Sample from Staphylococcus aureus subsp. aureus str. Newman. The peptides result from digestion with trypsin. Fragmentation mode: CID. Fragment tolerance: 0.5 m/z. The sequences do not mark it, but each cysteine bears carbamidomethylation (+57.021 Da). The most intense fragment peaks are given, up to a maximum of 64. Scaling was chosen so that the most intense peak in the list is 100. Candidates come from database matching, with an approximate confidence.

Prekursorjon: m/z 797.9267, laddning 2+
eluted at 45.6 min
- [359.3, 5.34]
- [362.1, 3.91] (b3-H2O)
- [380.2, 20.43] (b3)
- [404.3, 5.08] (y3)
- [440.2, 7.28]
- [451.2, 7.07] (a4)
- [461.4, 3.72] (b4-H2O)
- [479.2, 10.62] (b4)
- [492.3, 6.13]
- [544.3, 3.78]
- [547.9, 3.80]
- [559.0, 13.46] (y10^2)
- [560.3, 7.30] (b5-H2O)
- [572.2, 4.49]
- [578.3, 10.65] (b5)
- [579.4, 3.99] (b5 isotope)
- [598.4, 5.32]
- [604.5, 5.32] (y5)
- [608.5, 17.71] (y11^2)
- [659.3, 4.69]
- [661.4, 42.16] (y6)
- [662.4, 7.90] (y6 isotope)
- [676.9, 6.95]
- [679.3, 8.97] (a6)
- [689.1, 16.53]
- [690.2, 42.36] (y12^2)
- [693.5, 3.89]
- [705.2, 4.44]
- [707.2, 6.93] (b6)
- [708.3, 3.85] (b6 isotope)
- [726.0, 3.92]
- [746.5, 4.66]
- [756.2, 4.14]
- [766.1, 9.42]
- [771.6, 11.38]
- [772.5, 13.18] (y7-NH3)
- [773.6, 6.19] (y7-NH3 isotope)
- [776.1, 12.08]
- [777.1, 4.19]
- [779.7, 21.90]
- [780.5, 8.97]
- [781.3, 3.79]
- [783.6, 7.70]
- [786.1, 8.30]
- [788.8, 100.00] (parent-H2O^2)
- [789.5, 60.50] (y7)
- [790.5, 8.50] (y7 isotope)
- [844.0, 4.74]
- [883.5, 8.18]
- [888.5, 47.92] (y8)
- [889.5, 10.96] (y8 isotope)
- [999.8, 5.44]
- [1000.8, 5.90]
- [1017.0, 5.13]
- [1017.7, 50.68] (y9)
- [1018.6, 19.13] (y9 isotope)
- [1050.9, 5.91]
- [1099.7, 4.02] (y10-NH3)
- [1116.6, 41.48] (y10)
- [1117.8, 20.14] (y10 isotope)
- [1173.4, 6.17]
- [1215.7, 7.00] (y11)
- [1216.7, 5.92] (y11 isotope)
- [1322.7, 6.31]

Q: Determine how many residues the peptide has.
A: Residues: 14.

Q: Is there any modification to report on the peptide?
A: No, nothing to report.

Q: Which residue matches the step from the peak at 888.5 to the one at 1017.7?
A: It works out to 129.2, which fits glutamate (E) (residue mass 129.0).

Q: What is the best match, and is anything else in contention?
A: SEYVVEVQGTVTKR (0.99)

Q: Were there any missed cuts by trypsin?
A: Cleavage was missed after K13, for a total of 1.

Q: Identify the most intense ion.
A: Ion parent-H2O^2 is the peak at m/z 788.8: the whole peptide after loss of water.

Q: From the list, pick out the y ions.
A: y3, y5, y6, y7, y8, y9, y10, y11 and y12.

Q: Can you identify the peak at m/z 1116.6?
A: The m/z 1116.6 peak is y10, meaning the last 10 residues (VEVQGTVTKR), charge 1+.